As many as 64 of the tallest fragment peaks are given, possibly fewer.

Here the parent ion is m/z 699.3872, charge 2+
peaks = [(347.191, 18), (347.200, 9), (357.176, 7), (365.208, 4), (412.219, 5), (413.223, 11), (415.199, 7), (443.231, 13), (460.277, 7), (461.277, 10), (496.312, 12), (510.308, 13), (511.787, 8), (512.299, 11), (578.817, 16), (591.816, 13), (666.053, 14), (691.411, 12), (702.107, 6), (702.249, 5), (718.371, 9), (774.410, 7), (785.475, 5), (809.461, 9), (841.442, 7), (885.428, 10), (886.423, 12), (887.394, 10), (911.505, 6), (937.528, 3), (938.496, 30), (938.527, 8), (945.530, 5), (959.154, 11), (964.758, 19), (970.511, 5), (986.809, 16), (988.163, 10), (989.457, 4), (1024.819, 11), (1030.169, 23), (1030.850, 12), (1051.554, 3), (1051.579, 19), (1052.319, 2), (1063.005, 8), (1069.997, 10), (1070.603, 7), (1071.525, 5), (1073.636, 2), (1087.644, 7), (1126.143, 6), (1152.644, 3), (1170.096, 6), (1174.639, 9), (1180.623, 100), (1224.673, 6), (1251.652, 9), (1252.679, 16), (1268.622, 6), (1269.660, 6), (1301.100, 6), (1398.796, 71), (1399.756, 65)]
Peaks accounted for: 347.19 y3, 460.28 y4, 718.37 y6, 809.46 b7, 938.50 b8, 1051.58 b9, 1180.62 b10, 1251.65 b11, 970.51 y8-NH3, 578.82 y10-NH3(2+)
Candidate: [Gln->pyro-Glu]-QISVIREEIEAK
Estimated confidence: 0.99
Chemical formula: C61H104N16O21
Monoisotopic mass: 1396.7562 Da
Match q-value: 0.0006
Protein: DUF4349 domain-containing protein (SAMN05444388_108148, A0A1M5RH94)
Residues: 183-194
Measured neutral mass: 1396.760 Da
Order taken from the database: Q1-R6

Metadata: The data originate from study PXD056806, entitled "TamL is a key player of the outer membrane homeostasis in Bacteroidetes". Organism(s): Flavobacterium johnsoniae. Sample details: medium: CYE medium. Digestion of the proteins employed trypsin. Source instrument: timsTOF Pro.